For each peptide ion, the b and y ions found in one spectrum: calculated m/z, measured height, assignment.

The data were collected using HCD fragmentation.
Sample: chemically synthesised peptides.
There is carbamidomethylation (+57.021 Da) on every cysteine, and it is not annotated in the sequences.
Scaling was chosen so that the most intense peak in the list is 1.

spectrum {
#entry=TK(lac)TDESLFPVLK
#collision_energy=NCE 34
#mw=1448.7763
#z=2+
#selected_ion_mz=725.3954
# m/z (Th),Relative intensity,Annotation
147.113,0.38,y1
260.197,0.30,y2
302.171,0.55,b2
403.219,0.21,b3
456.318,1.00,y4
603.386,0.21,y5
803.503,0.10,y7
932.545,0.11,y8
1047.572,0.12,y9
1148.620,0.68,y10
}

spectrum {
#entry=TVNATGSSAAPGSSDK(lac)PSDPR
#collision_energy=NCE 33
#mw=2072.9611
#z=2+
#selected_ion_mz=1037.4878
# m/z (Th),Relative intensity,Annotation
175.119,0.10,y1
201.123,0.05,b2
272.172,1.00,y2
315.166,0.08,b3
571.283,0.09,y5
771.400,0.09,y6
973.458,0.04,y8
1214.565,0.27,y11
1285.602,0.05,y12
1587.724,0.04,y16
}

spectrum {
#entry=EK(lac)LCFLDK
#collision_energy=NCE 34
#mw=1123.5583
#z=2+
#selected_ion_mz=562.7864
# m/z (Th),Relative intensity,Annotation
147.113,0.53,y1
262.140,1.00,y2
330.166,0.29,b2
341.665,0.21,y5++
375.224,0.60,y3
443.250,0.07,b3
522.292,0.75,y4
}